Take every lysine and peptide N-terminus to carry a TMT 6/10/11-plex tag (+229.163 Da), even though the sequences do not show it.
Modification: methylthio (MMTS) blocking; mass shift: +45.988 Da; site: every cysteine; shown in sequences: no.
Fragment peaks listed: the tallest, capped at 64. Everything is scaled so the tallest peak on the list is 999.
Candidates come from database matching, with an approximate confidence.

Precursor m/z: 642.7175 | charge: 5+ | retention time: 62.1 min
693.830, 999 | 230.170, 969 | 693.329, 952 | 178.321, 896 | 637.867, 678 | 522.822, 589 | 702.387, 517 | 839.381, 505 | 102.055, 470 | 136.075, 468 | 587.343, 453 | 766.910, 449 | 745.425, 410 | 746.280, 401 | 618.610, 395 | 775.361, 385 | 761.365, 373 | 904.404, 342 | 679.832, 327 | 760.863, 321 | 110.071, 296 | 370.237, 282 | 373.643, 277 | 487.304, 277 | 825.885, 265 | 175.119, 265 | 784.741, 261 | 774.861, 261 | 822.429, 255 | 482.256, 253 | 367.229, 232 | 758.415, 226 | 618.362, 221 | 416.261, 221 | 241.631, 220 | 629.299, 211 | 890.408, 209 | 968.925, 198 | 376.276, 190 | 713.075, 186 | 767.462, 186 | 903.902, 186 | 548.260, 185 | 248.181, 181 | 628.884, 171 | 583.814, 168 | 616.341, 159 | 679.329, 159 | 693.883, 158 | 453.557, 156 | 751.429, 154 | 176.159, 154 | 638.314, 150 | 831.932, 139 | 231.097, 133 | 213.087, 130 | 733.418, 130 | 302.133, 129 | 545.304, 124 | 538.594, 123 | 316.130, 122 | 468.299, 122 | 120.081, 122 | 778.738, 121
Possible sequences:
- HDCDLLREQYEEETEAKAELQR, 99%
Modifications: only the fixed ones | Precursor error: -0.7 ppm | Explained intensity: 62% | Bond coverage: 17 of 21 | From protein: Myosin-7 (Myh7, Q91Z83) | Residues: 1338-1359 | Organism: Mus musculus | Precursor neutral mass: 3208.551 Da | Order taken from the database: L5-E8, L20-Q21
Assigned peaks: 693.83 b9²⁺ M+1, 230.17 intact tag, 693.33 b9²⁺, 637.87 y9²⁺, 522.82 y7²⁺, 702.39 y10²⁺, 839.38 b11²⁺, 102.06 immonium E, 136.08 immonium Y, 587.34 y8²⁺, 766.91 y11²⁺, 746.28 b4, 775.36 b10²⁺ M+1, 904.40 b12²⁺ M+1, 110.07 immonium H, 373.64 b4²⁺, 487.30 y6²⁺, 175.12 y1, 774.86 b10²⁺, 822.43 y12-H2O²⁺, 482.26 b2, 367.23 b1, 416.26 y3, 241.63 b2²⁺, 629.30 b8²⁺, 903.90 b12²⁺, 616.34 y5, 231.10 int(ET), 213.09 int(ET-H2O), 302.13 int(TEA), 545.30 y4, 316.13 b3²⁺

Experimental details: Material from Mus musculus was analysed. Recorded for this sample: strain: C57BL/6J; material: quadriceps muscle; extract: TiO2 phosphopeptide enrichment (acetyl-lysine flow-through); sex: female; mixed groups: young, aged, aged + Corylin, pooled reference. The protease used was trypsin. The mass spectrometer was Orbitrap Fusion Lumos.